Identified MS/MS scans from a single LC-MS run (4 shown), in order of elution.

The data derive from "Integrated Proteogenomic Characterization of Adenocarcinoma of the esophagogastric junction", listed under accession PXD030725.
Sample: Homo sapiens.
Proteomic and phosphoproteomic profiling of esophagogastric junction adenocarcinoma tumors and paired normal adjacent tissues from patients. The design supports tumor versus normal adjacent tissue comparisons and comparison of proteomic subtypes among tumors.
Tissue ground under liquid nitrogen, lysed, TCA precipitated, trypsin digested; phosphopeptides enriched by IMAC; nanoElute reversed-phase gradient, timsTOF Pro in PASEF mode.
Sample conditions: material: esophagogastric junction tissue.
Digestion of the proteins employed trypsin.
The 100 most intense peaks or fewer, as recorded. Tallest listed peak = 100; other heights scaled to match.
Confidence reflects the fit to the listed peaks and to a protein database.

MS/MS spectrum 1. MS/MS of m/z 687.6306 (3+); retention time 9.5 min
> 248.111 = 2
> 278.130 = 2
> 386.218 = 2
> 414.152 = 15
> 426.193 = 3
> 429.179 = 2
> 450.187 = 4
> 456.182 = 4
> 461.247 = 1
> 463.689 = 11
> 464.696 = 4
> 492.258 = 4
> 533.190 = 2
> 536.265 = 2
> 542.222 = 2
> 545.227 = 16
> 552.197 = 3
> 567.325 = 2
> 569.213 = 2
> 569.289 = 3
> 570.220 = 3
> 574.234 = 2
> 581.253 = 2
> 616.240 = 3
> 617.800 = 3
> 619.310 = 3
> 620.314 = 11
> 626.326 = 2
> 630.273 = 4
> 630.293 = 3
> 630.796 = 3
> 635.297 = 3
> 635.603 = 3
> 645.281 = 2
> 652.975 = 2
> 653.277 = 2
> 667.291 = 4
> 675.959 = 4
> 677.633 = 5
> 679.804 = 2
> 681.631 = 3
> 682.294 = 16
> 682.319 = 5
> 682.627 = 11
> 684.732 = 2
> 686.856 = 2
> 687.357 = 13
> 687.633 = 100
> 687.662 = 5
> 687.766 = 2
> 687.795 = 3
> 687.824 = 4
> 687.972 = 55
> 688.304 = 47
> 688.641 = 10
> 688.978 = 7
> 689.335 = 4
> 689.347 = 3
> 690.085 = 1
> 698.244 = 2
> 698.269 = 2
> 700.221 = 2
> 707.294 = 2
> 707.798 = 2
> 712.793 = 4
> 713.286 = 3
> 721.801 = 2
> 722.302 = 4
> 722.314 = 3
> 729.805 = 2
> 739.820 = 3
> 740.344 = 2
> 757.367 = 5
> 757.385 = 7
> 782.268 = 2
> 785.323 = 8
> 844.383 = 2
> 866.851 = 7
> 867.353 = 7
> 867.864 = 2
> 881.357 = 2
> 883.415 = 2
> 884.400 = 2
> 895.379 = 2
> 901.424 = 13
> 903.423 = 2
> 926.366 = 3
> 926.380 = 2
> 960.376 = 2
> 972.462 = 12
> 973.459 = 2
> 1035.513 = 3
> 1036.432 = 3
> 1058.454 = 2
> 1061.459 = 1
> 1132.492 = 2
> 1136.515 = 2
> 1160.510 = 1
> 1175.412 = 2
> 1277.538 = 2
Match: RDC(+57.02)HEEVYAGSHQYPGR [almost certain]
Bonds covered: 12 of 16; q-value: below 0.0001; Species: Homo sapiens
Peak assignments:
414.152 b6++
463.689 b7++
492.258 y4
545.227 b8++
552.197 b4-NH3
569.213 b4
617.800 y11++
620.314 y5
635.603 y16+++
681.631 precursor-H2O+++
682.319 y12++
687.633 precursor+++
698.269 b5
712.793 b12-NH3++
740.344 y6-NH3
757.367 y6
785.323 b13++
866.851 b14++
867.353 b14++ M+1
883.415 y8-H2O
884.400 y8-NH3
895.379 y15++
901.424 y8
926.380 b7
972.462 y9
973.459 y9 M+1

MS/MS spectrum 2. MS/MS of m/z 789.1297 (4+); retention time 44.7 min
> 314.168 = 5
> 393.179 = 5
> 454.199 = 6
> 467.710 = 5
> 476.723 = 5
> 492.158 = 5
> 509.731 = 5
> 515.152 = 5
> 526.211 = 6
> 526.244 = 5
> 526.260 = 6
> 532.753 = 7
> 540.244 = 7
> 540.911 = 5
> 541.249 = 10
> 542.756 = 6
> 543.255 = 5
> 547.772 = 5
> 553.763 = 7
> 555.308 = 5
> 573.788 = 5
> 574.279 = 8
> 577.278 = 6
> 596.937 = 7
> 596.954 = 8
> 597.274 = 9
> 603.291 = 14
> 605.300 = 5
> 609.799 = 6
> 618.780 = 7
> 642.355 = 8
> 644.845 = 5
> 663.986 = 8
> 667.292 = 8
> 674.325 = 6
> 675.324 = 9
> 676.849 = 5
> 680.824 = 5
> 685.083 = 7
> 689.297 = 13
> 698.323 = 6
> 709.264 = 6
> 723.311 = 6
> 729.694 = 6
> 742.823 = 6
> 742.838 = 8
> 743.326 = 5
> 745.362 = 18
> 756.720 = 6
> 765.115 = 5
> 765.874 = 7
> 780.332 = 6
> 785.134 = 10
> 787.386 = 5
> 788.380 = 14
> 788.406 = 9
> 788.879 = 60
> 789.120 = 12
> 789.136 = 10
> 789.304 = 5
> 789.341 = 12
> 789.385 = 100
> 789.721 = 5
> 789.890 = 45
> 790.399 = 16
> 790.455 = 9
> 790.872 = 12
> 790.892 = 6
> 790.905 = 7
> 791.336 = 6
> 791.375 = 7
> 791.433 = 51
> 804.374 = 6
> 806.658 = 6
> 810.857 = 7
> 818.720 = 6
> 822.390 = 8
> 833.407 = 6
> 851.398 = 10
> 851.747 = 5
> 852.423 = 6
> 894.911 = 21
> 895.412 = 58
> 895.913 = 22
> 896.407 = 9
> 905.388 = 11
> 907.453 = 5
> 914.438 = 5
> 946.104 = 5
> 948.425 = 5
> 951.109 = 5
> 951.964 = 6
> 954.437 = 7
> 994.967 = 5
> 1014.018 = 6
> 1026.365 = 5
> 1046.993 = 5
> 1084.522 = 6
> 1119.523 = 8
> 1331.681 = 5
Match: VWDHQGVELTSIPAHSGPISHC(+57.02)AAAMEPR [highly likely]
Bonds covered: 10 of 28; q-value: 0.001; Species: Homo sapiens
Peak assignments:
467.710 b8-NH3++
532.753 b9++
540.911 y15+++
574.279 b10-H2O++
596.954 y17+++
603.291 y5
674.325 y6
723.311 b6
745.362 y7
789.120 precursor++++
804.374 b7-H2O
810.857 y15++
822.390 b7
894.911 y17++
905.388 y8
994.967 y19++

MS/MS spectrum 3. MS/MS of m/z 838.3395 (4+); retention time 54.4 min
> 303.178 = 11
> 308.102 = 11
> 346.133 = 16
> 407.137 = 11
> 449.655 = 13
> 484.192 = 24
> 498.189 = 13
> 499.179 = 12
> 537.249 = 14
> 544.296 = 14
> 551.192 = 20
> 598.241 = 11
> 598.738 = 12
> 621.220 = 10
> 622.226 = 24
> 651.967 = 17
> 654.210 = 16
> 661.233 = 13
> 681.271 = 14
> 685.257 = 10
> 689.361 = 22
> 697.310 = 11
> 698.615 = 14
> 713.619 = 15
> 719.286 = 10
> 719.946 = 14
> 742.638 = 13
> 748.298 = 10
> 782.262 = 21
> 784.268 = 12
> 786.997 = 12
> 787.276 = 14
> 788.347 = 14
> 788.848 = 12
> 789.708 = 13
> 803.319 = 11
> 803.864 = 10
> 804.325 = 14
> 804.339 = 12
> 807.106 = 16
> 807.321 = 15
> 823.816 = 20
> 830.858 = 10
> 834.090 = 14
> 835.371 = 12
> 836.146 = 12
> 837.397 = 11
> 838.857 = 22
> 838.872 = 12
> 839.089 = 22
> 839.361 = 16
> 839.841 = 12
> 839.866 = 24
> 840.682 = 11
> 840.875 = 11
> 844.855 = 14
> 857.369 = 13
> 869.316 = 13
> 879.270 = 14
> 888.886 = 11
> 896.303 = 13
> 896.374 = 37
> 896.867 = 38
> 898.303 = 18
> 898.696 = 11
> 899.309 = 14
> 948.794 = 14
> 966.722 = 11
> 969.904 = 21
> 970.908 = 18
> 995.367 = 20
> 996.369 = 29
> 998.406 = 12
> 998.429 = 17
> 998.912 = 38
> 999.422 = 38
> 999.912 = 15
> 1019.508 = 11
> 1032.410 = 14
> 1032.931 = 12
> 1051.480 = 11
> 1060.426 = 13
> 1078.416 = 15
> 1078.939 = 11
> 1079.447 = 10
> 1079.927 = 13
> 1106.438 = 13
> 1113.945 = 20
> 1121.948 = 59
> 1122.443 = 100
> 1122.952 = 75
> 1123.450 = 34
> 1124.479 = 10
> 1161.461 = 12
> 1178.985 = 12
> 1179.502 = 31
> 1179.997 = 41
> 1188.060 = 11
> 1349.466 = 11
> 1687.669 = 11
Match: FC(+57.02)DQAC(+57.02)NVLSC(+57.02)GFDAGDC(+57.02)GQDHFHELYK [highly likely]
Bonds covered: 12 of 27; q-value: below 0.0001; Species: Homo sapiens
Peak assignments:
308.102 b2
551.192 b4
622.226 b5
689.361 y5
719.286 y18+++
748.298 y19+++
782.262 b6
834.090 precursor-NH3++++
879.270 b7-NH3
896.303 b7
896.374 y15++
969.904 y16++
995.367 b8
998.429 y17++
1078.416 y18++
1121.948 y19++
1122.443 y19++ M+1
1122.952 y19++ M+2
1123.450 y19++ M+3

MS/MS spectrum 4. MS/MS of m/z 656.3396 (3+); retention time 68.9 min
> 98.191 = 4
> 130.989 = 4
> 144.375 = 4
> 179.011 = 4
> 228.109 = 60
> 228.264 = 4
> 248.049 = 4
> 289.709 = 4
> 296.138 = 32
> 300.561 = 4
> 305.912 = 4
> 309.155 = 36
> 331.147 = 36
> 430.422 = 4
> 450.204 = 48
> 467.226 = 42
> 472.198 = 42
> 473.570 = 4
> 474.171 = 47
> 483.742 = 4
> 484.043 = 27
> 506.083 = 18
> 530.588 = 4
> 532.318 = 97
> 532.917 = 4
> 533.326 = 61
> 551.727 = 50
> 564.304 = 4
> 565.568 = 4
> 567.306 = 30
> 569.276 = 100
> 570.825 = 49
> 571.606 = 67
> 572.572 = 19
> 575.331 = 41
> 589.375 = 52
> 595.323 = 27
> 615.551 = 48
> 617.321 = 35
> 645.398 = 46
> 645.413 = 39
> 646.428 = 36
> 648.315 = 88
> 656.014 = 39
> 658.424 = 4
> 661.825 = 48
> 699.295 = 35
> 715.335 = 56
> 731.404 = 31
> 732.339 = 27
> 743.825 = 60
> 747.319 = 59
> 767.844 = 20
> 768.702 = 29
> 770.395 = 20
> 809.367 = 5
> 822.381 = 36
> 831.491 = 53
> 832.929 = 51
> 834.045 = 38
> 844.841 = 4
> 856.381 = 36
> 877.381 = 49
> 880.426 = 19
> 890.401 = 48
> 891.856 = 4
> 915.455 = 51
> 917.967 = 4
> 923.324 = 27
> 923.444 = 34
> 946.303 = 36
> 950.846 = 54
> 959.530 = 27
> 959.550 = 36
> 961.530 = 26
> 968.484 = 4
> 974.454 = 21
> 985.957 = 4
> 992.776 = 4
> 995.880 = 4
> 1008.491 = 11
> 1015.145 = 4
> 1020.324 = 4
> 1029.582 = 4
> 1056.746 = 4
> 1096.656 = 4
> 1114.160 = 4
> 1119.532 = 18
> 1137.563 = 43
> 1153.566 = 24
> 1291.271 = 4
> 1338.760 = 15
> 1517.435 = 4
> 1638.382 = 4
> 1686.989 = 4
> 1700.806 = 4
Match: LEHNHTYIQWLFPLR [highly likely]
Bonds covered: 5 of 14; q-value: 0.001; Species: Homo sapiens
Peak assignments:
532.318 y4
645.413 y5
661.825 b10++
732.339 b6
831.491 y6
877.381 b7-H2O
959.550 y7
1008.491 b8
1119.532 b9-NH3